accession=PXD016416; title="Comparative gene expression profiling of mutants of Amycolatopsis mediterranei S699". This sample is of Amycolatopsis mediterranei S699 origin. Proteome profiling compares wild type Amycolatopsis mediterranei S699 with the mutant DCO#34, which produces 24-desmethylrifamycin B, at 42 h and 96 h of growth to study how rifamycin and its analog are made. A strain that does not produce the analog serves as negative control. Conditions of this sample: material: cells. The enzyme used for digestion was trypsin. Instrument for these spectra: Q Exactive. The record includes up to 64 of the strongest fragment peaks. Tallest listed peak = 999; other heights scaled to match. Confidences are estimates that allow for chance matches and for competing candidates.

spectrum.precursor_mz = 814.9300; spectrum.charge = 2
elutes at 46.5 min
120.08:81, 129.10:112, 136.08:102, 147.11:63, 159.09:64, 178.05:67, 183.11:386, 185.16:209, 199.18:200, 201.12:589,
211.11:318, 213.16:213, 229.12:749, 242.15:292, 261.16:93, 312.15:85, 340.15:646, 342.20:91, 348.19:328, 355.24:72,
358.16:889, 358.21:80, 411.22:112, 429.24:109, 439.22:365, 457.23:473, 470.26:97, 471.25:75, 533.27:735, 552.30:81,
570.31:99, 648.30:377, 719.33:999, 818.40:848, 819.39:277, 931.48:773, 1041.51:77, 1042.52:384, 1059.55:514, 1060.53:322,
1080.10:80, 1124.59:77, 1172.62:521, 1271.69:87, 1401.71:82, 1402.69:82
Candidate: EVEVLQLVADGQSNK (prob. 99%)
Elemental formula: C69H117N19O26; Theoretical neutral mass: 1627.8417 Da; Share of listed intensity explained: 82%; Backbone bonds with an ion: 12 of 14; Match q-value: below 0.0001; Precursor neutral mass: 1627.845 Da
Ions assigned: 129.10 [y1-H2O], 147.11 [y1], 185.16 [int. VL-CO], 201.12 [a2], 211.11 [b2-H2O], 213.16 [int. VL], 229.12 [b2], 242.15 [int. LQ], 261.16 [y2], 340.15 [b3-H2O], 342.20 [int. EVL], 348.19 [y3], 355.24 [int. LQL], 358.16 [b3], 429.24 [a4], 439.22 [b4-H2O], 457.23 [b4], 470.26 [int. EVLQ], 533.27 [y5], 552.30 [b5-H2O], 648.30 [y6], 719.33 [y7], 818.40 [y8], 931.48 [y9], 1042.52 [y10-NH3], 1059.55 [y10], 1172.62 [y11], 1271.69 [y12]